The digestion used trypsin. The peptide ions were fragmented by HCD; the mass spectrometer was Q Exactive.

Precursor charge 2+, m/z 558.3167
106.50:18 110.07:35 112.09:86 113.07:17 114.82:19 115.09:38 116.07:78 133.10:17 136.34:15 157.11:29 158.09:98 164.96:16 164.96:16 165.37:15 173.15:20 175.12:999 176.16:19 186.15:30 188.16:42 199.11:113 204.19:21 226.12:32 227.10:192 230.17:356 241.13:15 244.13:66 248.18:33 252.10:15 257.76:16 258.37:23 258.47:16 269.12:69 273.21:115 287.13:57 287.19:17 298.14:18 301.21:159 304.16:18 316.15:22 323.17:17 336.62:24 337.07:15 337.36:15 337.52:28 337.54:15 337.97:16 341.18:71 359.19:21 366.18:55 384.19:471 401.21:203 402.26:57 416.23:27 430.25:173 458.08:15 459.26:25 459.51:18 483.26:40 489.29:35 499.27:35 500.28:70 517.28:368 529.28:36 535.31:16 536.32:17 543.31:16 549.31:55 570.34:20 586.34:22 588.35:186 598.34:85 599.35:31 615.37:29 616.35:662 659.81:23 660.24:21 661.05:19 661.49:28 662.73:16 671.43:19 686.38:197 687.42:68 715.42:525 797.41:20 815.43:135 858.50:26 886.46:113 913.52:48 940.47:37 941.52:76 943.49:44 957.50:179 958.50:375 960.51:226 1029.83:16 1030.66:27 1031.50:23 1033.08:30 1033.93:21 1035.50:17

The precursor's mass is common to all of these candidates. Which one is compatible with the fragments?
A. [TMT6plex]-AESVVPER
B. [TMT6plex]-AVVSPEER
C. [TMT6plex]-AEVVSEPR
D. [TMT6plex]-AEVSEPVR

(A)
Count of matched b and y ions: 13 for A, 5 for B, 8 for C and 8 for D.

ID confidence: near certain
Ions assigned:
| m/z | ion |
|---|---|
| 112.09 | immonium R-NH3 |
| 157.11 | y1-H2O+ |
| 158.09 | y1-NH3+ |
| 175.12 | y1+ |
| 199.11 | PE-CO internal |
| 227.10 | PE internal |
| 230.17 | tag ion |
| 273.21 | a1+ |
| 287.13 | y2-NH3+ |
| 298.14 | ESV-H2O internal |
| 301.21 | b1+ |
| 304.16 | y2+ |
| 316.15 | ESV internal |
| 384.19 | y3-NH3+ |
| 401.21 | y3+ |
| 402.26 | a2+ |
| 430.25 | b2+ |
| 483.26 | y4-NH3+ |
| 489.29 | a3+ |
| 499.27 | b3-H2O+ |
| 500.28 | y4+ |
| 517.28 | b3+ |
| 549.31 | precursor-H2O++ |
| 588.35 | a4+ |
| 598.34 | b4-H2O+ |
| 599.35 | y5+ |
| 616.35 | b4+ |
| 686.38 | y6+ |
| 687.42 | a5+ |
| 715.42 | b5+ |
| 797.41 | y7-H2O+ |
| 815.43 | y7+ |
| 913.52 | a7+ |
| 941.52 | b7+ |